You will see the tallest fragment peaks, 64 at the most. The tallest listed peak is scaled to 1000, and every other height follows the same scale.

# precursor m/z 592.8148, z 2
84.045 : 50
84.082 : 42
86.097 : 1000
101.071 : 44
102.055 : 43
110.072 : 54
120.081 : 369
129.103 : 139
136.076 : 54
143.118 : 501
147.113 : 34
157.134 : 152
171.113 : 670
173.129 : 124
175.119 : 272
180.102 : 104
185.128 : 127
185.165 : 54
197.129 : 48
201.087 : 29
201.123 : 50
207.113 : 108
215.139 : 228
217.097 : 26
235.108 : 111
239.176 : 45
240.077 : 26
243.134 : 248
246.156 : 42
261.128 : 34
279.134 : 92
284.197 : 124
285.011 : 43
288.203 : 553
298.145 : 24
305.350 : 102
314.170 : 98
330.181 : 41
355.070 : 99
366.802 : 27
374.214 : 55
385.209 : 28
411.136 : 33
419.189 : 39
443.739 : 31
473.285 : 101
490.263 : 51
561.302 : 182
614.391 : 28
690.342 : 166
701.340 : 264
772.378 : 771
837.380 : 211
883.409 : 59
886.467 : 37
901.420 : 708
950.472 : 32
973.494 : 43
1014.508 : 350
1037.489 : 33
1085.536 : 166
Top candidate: VALEAC(+125.05)VQAR
Estimated confidence: fairly confident, 90%
Modified residues: N-ethylmaleimide on C6
Theoretical neutral mass: 1183.6019 Da
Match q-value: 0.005
Observed mass: 1183.615 Da
Order not shown by the fragments: none
Matched peaks:
84.045 : 50 [imm(E-18)]
84.082 : 42 [none]
86.097 : 1000 [imm(L/I)]
101.071 : 44 [imm(Q)]
102.055 : 43 [imm(E)]
110.072 : 54 [none]
120.081 : 369 [none]
129.103 : 139 [none]
136.076 : 54 [none]
143.118 : 501 [a2]
147.113 : 34 [none]
157.134 : 152 [internal AL-28]
171.113 : 670 [b2]
173.129 : 124 [none]
175.119 : 272 [y1]
180.102 : 104 [none]
185.128 : 127 [internal AL]
185.165 : 54 [none]
197.129 : 48 [none]
201.087 : 29 [internal EA]
201.123 : 50 [none]
207.113 : 108 [none]
215.139 : 228 [internal LE-28]
217.097 : 26 [none]
235.108 : 111 [none]
239.176 : 45 [none]
240.077 : 26 [none]
243.134 : 248 [internal LE]
246.156 : 42 [y2]
261.128 : 34 [none]
279.134 : 92 [none]
284.197 : 124 [b3]
285.011 : 43 [none]
288.203 : 553 [none]
298.145 : 24 [none]
305.350 : 102 [none]
314.170 : 98 [internal ALE]
330.181 : 41 [none]
355.070 : 99 [none]
366.802 : 27 [none]
374.214 : 55 [y3]
385.209 : 28 [internal ALEA]
411.136 : 33 [none]
419.189 : 39 [none]
443.739 : 31 [none]
473.285 : 101 [y4]
490.263 : 51 [none]
561.302 : 182 [none]
614.391 : 28 [none]
690.342 : 166 [none]
701.340 : 264 [y5]
772.378 : 771 [y6]
837.380 : 211 [none]
883.409 : 59 [y7-18]
886.467 : 37 [none]
901.420 : 708 [y7]
950.472 : 32 [none]
973.494 : 43 [none]
1014.508 : 350 [y8]
1037.489 : 33 [none]
1085.536 : 166 [y9]

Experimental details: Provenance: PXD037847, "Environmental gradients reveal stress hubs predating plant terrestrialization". The study exposed the streptophyte alga Mesotaenium endlicherianum to a grid of temperature and light conditions and profiled gene expression by RNA-seq to find conserved stress-response hubs. Proteomics was used on lipid droplets isolated from cultured cells to characterise lipid droplet proteins. Experimental condition: organism: Mesotaenium endlicherianum; medium: Woods Hole medium; time: 23 days growth; setting: 22 °C, 70-80 µmol photons m-2 s-1. Proteolysis: trypsin. MS2 spectra: HCD, acquired on Q Exactive HF.